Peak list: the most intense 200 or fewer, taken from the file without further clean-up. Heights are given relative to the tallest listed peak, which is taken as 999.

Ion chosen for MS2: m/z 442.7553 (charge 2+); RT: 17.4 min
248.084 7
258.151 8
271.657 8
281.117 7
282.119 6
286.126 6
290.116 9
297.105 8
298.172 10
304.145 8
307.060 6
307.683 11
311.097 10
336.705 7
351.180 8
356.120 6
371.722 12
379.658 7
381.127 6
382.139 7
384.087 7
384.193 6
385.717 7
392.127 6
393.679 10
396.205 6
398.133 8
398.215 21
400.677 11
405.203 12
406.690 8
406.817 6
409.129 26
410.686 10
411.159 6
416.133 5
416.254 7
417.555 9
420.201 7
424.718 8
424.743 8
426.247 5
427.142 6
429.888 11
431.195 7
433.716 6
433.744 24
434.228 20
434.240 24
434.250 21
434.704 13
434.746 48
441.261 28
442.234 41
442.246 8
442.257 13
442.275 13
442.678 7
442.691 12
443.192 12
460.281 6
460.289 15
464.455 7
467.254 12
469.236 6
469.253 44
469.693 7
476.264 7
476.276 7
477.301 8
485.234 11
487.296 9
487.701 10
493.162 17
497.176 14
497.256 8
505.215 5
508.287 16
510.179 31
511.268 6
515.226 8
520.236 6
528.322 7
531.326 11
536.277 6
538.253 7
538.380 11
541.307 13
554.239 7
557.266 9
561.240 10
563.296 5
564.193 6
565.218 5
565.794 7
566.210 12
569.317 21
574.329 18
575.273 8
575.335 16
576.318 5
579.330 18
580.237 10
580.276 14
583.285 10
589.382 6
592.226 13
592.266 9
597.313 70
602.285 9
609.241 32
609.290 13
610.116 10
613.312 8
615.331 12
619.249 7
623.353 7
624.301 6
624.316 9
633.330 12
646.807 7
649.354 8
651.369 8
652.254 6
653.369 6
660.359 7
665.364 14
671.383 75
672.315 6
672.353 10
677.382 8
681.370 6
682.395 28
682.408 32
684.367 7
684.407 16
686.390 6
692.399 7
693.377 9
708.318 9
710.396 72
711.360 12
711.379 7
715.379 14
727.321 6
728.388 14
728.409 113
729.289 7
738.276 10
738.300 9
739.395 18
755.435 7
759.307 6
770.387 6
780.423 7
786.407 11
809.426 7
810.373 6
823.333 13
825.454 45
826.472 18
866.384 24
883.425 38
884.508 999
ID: RGPSAQLR
Estimated confidence: 99%
Could also be: -
PTMs: none; Elemental formula: C36H65N15O11; Precursor error: -3.1 ppm; Matched intensity: 49%; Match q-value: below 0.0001; Measured neutral mass: 883.496 Da; Order not fixed by the main ion series: none
What each peak is:
398.215,b4
434.240,precursor-NH3²⁺
441.261,a5
469.253,b5
487.296,y4
569.317,a6
574.329,y5
580.276,b6-NH3
597.313,b6
653.369,y6-H2O
671.383,y6
693.377,b7-NH3
710.396,b7
711.379,y7-NH3
728.409,y7
884.508,precursor

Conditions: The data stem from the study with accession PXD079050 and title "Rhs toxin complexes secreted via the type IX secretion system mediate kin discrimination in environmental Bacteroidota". Source species: Chryseobacterium nematophagum. Sample details: material: culture supernatant (secreted proteins); genotype: wild type; time: overnight culture; extract: TCA precipitation. Protein digestion was performed with trypsin. The mass spectrometer was timsTOF HT.